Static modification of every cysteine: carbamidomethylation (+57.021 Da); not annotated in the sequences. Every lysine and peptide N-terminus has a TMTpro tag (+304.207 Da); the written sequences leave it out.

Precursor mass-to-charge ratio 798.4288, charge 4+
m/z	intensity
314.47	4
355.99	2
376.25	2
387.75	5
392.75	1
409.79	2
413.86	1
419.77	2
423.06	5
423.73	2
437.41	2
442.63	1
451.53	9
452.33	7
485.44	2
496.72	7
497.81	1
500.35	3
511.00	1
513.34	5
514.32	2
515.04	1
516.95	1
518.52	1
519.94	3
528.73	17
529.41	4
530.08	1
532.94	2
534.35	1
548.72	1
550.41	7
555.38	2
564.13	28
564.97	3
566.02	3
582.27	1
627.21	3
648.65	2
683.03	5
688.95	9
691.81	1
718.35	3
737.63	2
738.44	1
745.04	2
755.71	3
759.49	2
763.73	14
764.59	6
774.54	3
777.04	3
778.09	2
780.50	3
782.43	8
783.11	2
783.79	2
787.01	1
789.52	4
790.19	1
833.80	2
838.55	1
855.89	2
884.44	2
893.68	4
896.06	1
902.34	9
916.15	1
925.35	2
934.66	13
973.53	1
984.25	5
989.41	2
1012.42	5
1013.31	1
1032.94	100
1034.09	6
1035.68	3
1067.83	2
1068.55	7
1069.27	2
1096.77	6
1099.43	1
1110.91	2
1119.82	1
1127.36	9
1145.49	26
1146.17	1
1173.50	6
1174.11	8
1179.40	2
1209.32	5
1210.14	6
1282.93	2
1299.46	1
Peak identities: b4 2+ 387.75; b6 2+ 451.53; b7 2+ 500.35; b2 513.34; b2 isotope 514.32; b8 2+ 528.73; b9 2+ 564.13; b3 627.21; y18 3+ 688.95; y12 2+ 718.35; b13 2+ or y21 3+ 763.73; y6 782.43; b6 902.34; y16 2+ 934.66; y17 2+ 984.25; y18 2+ 1032.94; y20 2+ 1096.77; b9 1127.36; y21 2+ 1145.49; y22 2+ 1174.11; y23 2+ 1209.32
Match: AHNM(ox)AGPGAPVTTTEPVTVQEILQRPR [0.99]
Bonds covered: 12 of 26; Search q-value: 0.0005; Source protein: Myosin-binding protein C, cardiac-type (MYBPC3, Q14896); Protein positions: 946-972; Observed mass: 3189.686 Da; Stretches of unproven order: A1-H2, T12-E15, P16-E21, I22-R27

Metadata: organism=Homo sapiens. The study asks how extracellular matrix remodelling in heart failure changes the RNA-binding protein hnRNPC, its localisation to the sarcomeric Z-disk, and alternative splicing. The proteomics part uses hnRNPC immunoprecipitation and TMT-labelled quantitative proteomics. The proteins had been digested by trypsin. Fragment spectra were generated by CID and measured on Orbitrap Fusion Lumos. Fragment masses are of low resolution, good to about 0.5 m/z.